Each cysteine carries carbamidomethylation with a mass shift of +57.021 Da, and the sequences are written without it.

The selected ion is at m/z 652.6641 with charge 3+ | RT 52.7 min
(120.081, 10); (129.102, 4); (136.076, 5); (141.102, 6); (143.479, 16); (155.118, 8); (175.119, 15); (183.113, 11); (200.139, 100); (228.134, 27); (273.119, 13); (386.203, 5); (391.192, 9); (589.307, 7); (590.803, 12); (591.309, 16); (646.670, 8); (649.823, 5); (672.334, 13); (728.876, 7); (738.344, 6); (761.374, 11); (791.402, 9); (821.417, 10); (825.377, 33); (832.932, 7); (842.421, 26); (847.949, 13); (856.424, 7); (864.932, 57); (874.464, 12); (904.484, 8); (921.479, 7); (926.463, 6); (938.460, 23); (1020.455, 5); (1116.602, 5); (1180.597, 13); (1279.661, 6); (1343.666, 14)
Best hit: no reliable match
Neutral mass: 1954.970 Da

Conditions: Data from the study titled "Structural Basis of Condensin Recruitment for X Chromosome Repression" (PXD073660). Source organism: Caenorhabditis elegans. Recorded for this sample: treatment: BS3 cross-linking; dose: 0.5 mM BS3; extract: in-gel trypsin digest of cross-linked bands. The proteins underwent trypsin digestion. Spectra from Orbitrap Ascend.